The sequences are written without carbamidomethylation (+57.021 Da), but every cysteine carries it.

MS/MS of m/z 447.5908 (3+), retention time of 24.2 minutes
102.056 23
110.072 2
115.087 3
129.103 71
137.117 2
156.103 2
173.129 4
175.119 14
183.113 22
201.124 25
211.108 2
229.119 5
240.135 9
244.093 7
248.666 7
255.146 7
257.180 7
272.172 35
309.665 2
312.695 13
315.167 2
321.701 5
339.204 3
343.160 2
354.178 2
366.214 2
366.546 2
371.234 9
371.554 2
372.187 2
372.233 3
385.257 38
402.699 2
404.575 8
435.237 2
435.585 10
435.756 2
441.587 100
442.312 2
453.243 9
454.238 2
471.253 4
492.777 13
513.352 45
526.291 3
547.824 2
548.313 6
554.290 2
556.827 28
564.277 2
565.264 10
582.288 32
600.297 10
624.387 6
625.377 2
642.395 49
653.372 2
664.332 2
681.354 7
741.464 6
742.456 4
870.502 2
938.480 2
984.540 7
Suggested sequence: EVKNEVEKLPR 99%
Monoisotopic mass: 1339.7460 Da; Mass error: +3.4 ppm; Bonds covered: 10 of 10; Protein: Serine/threonine-protein kinase 10 (STK10, O94804); Location: 663-673; Protein's organism: Homo sapiens; Observed mass: 1339.751 Da; Order not fixed by the main ion series: none
Assignments: a1 = 102.056 | y1 = 175.119 | a2 = 201.124 | b2-H2O = 211.108 | b2 = 229.119 | NE internal = 244.093 | y4-NH3^2 = 248.666 | y2-NH3 = 255.146 | y4^2 = 257.180 | y2 = 272.172 | y5-H2O^2 = 312.695 | y5^2 = 321.701 | b3-H2O = 339.204 | NEV internal = 343.160 | KNE-H2O internal = 354.178 | y6^2 = 371.234 | y9^3 = 371.554 | KNE internal = 372.187 | y3 = 385.257 | y10^3 = 404.575 | y7^2 = 435.756 | precursor-H2O^3 = 441.587 | b4-H2O = 453.243 | b4 = 471.253 | y8^2 = 492.777 | y4 = 513.352 | b9-H2O^2 = 526.291 | y9-H2O^2 = 547.824 | y9-NH3^2 = 548.313 | y9^2 = 556.827 | b5-H2O = 582.288 | b5 = 600.297 | y5-H2O = 624.387 | y5 = 642.395 | b6-H2O = 681.354 | y6 = 741.464 | y7 = 870.502

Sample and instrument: In terms of species, the sample is from Homo sapiens. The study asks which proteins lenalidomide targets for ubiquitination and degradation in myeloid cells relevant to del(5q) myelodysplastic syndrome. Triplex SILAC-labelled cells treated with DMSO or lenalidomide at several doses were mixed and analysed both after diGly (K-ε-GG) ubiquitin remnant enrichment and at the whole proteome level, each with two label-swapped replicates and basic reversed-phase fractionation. Recorded for this sample: extract: whole proteome; method: triplex SILAC (light/medium/heavy), basic reversed-phase fractionation, Q Exactive; silac mix: light DMSO, medium lenalidomide 1 uM, heavy lenalidomide 10 uM; fraction: 12. Proteolytic enzyme: trypsin. Dissociation method: HCD.